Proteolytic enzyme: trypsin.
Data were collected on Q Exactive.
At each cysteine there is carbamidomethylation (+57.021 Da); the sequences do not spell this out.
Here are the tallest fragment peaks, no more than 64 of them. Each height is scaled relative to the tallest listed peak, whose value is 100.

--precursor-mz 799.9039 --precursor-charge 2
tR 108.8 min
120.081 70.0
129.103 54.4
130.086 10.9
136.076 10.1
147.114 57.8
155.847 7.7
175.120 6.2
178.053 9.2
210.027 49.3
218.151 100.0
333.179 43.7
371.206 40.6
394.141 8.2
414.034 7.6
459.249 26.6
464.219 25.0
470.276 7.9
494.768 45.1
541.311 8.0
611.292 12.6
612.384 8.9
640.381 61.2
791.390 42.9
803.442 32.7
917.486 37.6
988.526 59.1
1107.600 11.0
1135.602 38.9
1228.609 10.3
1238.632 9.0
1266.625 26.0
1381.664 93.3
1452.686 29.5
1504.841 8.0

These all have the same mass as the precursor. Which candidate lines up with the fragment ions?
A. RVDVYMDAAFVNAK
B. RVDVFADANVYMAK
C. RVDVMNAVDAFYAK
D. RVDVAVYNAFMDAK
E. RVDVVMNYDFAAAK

D, namely RVDVAVYNAFMDAK. The b and y ions that match come to 7 for A, 7 for B, 7 for C, 19 for D and 7 for E.

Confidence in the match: very high
Assigned peaks: 120.081 imm F; 129.103 y1-H2O; 130.086 y1-NH3; 136.076 imm Y; 147.114 y1; 218.151 y2; 333.179 y3; 371.206 b3; 459.249 b8++; 464.219 y4; 470.276 b4; 494.768 b9++; 541.311 b5; 611.292 y5; 612.384 a6; 640.381 b6; 791.390 parent-NH3++; 803.442 b7; 917.486 b8; 988.526 b9; 1107.600 a10; 1135.602 b10; 1228.609 y11; 1266.625 b11; 1381.664 b12; 1452.686 b13